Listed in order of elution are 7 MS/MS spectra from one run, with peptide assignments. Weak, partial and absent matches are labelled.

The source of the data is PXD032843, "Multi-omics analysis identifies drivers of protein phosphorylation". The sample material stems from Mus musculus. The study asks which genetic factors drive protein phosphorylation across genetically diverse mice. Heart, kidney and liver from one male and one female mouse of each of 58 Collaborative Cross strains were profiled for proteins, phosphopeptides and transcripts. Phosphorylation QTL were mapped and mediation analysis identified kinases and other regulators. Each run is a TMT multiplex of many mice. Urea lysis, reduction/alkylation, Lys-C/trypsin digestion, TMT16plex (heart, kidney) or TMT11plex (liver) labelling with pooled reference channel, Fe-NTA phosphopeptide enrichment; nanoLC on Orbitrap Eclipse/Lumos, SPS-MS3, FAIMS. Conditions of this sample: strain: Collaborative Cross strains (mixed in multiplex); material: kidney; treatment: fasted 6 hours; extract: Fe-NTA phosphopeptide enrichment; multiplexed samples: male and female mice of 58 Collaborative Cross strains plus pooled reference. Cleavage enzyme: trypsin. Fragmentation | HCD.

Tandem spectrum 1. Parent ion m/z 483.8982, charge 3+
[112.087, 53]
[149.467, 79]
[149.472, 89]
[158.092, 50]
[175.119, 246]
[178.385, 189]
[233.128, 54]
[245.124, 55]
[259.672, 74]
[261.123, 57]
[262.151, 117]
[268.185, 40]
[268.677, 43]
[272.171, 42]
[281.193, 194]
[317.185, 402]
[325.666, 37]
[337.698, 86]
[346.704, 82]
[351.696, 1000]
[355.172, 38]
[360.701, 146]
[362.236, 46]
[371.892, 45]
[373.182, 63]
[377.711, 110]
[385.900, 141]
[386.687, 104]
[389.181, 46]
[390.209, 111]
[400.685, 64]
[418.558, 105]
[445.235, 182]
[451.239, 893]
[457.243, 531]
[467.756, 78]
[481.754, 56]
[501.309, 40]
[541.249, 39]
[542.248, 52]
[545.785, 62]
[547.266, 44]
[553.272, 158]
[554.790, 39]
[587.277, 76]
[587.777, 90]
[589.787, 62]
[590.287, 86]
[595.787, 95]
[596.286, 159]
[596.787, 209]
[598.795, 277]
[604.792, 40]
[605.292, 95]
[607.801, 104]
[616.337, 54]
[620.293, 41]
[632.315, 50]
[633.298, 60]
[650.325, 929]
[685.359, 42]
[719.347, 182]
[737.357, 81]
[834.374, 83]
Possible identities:
  [TMTpro]-GRDS[Phospho]PYQSR [99%]
Identified fragments: {"R-NH3 immonium": 112.087, "y(1)-NH3": 158.092, "y(1)": 175.119, "int(PY-CO)": 233.128, "y(2)-NH3": 245.124, "b(2)^2": 259.672, "int(PY)": 261.123, "y(2)": 262.151, "b(3)^2": 317.185, "y(5)^2": 325.666, "b(4)-H3PO4^2": 351.696, "b(1)": 362.236, "y(3)-NH3": 373.182, "int(PYQ)": 389.181, "y(3)": 390.209, "b(4)^2": 400.685, "p-H3PO4^3": 451.239, "b(6)-H3PO4^2": 481.754, "b(2)-NH3": 501.309, "b(7)-H3PO4^2": 545.785, "y(4)": 553.272, "b(3)-NH3": 616.337, "y(5)-H2O": 632.315, "y(5)-NH3": 633.298, "y(5)": 650.325, "y(6)-H3PO4": 719.347, "y(7)-H3PO4": 834.374}

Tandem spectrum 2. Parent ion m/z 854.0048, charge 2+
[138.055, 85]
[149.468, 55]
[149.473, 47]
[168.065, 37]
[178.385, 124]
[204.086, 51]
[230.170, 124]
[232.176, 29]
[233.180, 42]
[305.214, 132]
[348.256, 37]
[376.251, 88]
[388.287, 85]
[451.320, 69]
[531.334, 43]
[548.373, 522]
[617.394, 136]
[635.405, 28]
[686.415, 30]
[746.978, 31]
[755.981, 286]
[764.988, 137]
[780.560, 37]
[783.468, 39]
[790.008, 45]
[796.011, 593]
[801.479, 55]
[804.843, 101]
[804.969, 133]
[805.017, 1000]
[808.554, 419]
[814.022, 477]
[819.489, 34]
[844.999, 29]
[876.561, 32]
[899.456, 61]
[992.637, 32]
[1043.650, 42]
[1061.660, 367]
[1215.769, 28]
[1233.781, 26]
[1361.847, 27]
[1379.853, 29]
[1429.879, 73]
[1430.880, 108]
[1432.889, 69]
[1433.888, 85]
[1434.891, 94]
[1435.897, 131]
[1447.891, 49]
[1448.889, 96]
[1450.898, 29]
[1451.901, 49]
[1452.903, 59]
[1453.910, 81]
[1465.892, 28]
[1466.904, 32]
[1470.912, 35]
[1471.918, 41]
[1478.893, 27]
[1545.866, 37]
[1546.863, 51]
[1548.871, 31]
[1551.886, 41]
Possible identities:
  [TMTpro]-AK[TMTpro]PSS[Phospho]PK[TMTpro] [98%]
Identified fragments: {"tag ion": 305.214, "a(1)": 348.256, "b(1)": 376.251, "y(1)": 451.320, "y(2)": 548.373, "y(3)-H3PO4": 617.394, "a(2)": 780.560, "y(5)-H3PO4": 801.479, "p-H3PO4^2": 805.017, "b(2)": 808.554, "p-H2O^2": 844.999, "y(5)": 899.456, "b(4)": 992.637, "b(5)-H3PO4": 1061.660, "y(6)-H3PO4": 1233.781}

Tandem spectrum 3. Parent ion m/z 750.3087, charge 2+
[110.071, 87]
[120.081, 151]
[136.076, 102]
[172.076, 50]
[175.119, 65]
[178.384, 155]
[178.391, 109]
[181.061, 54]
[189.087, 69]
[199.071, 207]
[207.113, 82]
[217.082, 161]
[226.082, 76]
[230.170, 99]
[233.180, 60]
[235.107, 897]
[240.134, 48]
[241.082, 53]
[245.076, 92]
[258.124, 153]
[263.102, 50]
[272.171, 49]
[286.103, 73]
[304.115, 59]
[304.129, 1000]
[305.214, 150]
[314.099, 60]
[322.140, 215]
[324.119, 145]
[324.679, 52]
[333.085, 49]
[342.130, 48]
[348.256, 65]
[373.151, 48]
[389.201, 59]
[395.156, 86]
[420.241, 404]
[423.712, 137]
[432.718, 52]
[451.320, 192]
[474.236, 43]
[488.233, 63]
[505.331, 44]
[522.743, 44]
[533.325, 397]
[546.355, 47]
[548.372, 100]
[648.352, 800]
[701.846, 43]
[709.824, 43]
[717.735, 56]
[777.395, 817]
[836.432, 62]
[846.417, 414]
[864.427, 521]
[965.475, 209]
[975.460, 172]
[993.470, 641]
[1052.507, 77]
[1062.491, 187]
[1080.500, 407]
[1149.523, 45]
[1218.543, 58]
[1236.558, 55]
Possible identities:
  [TMTpro]-DIDESESSS[Phospho]F [95%]
Identified fragments: {"F immonium": 120.081, "int(ES-CO)": 189.087, "int(ES-H2O)": 199.071, "int(ES)": 217.082, "y(2)-H3PO4": 235.107, "int(DE)": 245.076, "int(SES-H2O)": 286.103, "int(SES)": 304.115, "tag ion": 305.214, "y(3)-H3PO4": 322.140, "y(2)": 333.085, "b(1)": 420.241, "a(2)": 505.331, "b(2)": 533.325, "b(3)": 648.352, "b(4)": 777.395, "a(5)": 836.432, "b(5)-H2O": 846.417, "b(5)": 864.427, "a(6)": 965.475, "b(6)-H2O": 975.460, "b(6)": 993.470, "a(7)": 1052.507, "b(7)-H2O": 1062.491, "b(7)": 1080.500, "b(8)-H2O": 1149.523, "b(9)-H3PO4": 1236.558}

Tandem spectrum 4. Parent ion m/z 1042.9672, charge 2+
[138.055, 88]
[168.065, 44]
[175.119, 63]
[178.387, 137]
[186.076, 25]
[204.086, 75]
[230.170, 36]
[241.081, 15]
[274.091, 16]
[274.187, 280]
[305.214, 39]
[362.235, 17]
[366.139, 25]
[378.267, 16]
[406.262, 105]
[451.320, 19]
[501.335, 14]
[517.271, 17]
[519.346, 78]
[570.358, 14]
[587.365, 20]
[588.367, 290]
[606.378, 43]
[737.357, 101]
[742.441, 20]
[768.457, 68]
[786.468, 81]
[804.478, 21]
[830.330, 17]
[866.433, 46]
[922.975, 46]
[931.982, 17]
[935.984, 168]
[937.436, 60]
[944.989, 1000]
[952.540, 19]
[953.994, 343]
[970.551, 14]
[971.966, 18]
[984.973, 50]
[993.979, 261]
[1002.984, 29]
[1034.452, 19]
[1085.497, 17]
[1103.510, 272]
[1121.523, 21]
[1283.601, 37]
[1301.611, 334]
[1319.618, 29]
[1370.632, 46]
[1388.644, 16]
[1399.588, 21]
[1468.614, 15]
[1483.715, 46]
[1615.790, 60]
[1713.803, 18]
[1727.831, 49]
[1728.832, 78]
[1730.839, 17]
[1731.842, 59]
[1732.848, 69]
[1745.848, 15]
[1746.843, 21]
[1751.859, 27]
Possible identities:
  [TMTpro]-TLS[Phospho]PTPS[Phospho]AEGYQDVR [85%]
  [TMTpro]-TLS[Phospho]PT[Phospho]PSAEGYQDVR [5%]
Identified fragments (top candidate): {"y(1)": 175.119, "y(2)": 274.187, "tag ion": 305.214, "a(1)": 378.267, "b(1)": 406.262, "b(2)-H2O": 501.335, "y(4)": 517.271, "b(2)": 519.346, "b(3)-H3PO4": 588.367, "y(6)": 737.357, "b(5)-H3PO4": 786.468, "y(8)": 937.436, "p-H3PO4^2": 993.979, "p-NH3^2": 1034.452, "y(10)-H3PO4": 1103.510, "y(12)-H3PO4": 1301.611, "y(12)": 1399.588, "y(13)-H3PO4": 1468.614}

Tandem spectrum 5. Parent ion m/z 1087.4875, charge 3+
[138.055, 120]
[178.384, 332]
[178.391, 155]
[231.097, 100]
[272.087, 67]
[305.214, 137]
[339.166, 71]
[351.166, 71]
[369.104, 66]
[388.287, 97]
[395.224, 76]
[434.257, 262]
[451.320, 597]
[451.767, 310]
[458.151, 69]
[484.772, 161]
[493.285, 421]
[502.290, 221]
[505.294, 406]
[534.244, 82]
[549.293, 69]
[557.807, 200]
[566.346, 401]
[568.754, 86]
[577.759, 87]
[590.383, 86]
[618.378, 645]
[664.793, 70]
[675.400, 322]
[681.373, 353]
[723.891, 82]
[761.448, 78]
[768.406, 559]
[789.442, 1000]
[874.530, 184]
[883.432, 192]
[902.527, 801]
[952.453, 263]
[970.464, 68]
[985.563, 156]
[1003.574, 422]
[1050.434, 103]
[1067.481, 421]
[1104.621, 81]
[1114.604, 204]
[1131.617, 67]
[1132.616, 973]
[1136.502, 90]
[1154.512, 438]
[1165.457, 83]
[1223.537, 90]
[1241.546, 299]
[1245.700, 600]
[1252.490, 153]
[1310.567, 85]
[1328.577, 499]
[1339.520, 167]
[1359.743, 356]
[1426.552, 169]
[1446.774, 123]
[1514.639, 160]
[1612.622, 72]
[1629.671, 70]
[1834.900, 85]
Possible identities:
  [TMTpro]-EALGNLTELNSSDGESSSDS[Phospho]DSDDK[TMTpro] [99%]
Identified fragments: {"int(TE)": 231.097, "tag ion": 305.214, "b(1)": 434.257, "y(1)": 451.320, "b(2)": 505.294, "y(7)-H3PO4^2": 534.244, "y(2)": 566.346, "y(8)-H3PO4^2": 577.759, "a(3)": 590.383, "b(3)": 618.378, "y(10)-H3PO4^2": 664.793, "b(4)": 675.400, "y(3)": 681.373, "a(5)": 761.448, "y(4)": 768.406, "b(5)": 789.442, "a(6)": 874.530, "y(5)": 883.432, "b(6)": 902.527, "y(6)-H3PO4": 952.453, "b(7)-H2O": 985.563, "b(7)": 1003.574, "y(6)": 1050.434, "y(7)-H3PO4": 1067.481, "a(8)": 1104.621, "b(8)-H2O": 1114.604, "b(8)": 1132.616, "y(8)-H3PO4": 1154.512, "y(7)": 1165.457, "y(9)-H3PO4": 1241.546, "b(9)": 1245.700, "y(8)": 1252.490, "y(10)-H3PO4": 1328.577, "y(9)": 1339.520, "b(10)": 1359.743, "y(10)": 1426.552, "b(11)": 1446.774, "y(12)-H3PO4": 1514.639, "y(12)": 1612.622, "y(13)-H3PO4": 1629.671, "b(15)": 1834.900}

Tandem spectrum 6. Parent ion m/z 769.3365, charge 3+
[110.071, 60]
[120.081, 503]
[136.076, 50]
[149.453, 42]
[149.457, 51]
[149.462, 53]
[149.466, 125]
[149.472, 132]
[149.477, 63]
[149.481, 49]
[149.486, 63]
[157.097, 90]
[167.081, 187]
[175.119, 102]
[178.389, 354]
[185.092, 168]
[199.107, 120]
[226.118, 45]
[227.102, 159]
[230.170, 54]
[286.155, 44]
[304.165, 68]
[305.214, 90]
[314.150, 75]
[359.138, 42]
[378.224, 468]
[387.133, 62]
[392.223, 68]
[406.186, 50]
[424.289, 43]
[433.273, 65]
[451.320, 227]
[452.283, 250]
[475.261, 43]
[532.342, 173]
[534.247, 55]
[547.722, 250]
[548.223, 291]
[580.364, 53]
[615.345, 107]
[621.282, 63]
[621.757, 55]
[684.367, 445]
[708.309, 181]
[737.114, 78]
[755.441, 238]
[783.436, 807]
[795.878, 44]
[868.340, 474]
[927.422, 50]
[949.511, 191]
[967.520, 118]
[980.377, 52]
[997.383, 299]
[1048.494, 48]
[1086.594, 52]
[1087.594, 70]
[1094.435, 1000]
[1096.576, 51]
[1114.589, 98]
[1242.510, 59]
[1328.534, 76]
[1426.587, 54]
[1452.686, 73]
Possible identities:
  [TMTpro]-FYS[Phospho]VPSFPEC[Carbamidomethyl]SSQC[Carbamidomethyl]AR [99%]
Identified fragments: {"F immonium": 120.081, "Y immonium": 136.076, "int(PS-CO)": 157.097, "int(PS-H2O)": 167.081, "y(1)": 175.119, "int(PS)": 185.092, "int(PE-CO)": 199.107, "int(PE)": 227.102, "tag ion": 305.214, "int(PEC[Carbamidomethyl])": 387.133, "y(3)": 406.186, "a(1)": 424.289, "b(1)": 452.283, "y(4)": 534.247, "y(9)^2": 547.722, "y(9)^2 isotope": 548.223, "b(2)": 615.345, "y(5)": 621.282, "b(3)-H3PO4": 684.367, "y(6)": 708.309, "b(4)-H3PO4": 783.436, "y(7)": 868.340, "b(6)-H3PO4": 967.520, "y(8)": 997.383, "y(9)": 1094.435, "b(7)-H3PO4": 1114.589, "y(11)": 1328.534}

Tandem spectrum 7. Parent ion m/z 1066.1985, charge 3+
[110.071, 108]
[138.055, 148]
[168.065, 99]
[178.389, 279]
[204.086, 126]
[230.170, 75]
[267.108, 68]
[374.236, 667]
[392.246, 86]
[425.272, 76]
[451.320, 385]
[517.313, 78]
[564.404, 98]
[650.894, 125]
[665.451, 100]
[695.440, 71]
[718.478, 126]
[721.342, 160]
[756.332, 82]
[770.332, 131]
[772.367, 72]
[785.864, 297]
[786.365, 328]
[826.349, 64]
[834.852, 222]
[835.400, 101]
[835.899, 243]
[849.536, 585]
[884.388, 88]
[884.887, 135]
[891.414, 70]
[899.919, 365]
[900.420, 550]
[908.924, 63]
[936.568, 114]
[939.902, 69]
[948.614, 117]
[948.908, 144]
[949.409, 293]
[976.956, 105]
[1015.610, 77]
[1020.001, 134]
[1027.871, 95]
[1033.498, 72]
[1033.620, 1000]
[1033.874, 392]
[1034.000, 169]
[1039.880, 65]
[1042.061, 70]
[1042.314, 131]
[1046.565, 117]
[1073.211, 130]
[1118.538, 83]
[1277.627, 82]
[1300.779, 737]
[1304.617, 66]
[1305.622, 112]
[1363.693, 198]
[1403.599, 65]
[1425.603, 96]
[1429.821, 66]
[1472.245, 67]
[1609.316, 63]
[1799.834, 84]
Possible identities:
  [TMTpro]-S[Phospho]PGSGSQSSGWHEVEPGLPSPSTLK[TMTpro] [65%]
  [TMTpro]-SPGS[Phospho]GSQSSGWHEVEPGLPSPSTLK[TMTpro] [15%]
  [TMTpro]-SPGSGS[Phospho]QSSGWHEVEPGLPSPSTLK[TMTpro] [15%]
Identified fragments (top candidate): {"H immonium": 110.071, "int(HE)": 267.108, "y(5)^2": 425.272, "y(1)": 451.320, "y(7)^2": 517.313, "y(2)": 564.404, "y(10)^2": 650.894, "y(3)": 665.451, "b(12)-H3PO4^2": 721.342, "b(13)-H3PO4^2": 785.864, "b(13)-H3PO4^2 isotope": 786.365, "b(13)^2": 834.852, "b(14)-H3PO4^2": 835.400, "y(5)": 849.536, "b(14)^2": 884.388, "b(14)^2 isotope": 884.887, "b(15)-H3PO4^2": 899.919, "b(15)-H3PO4^2 isotope": 900.420, "y(6)": 936.568, "b(15)-H2O^2": 939.902, "b(15)^2": 948.908, "b(15)^2 isotope": 949.409, "b(17)-H3PO4^2": 976.956, "y(7)-H2O": 1015.610, "y(7)": 1033.620, "b(10)-H3PO4": 1118.538, "y(10)": 1300.779, "b(11)-H3PO4": 1304.617, "y(11)": 1429.821}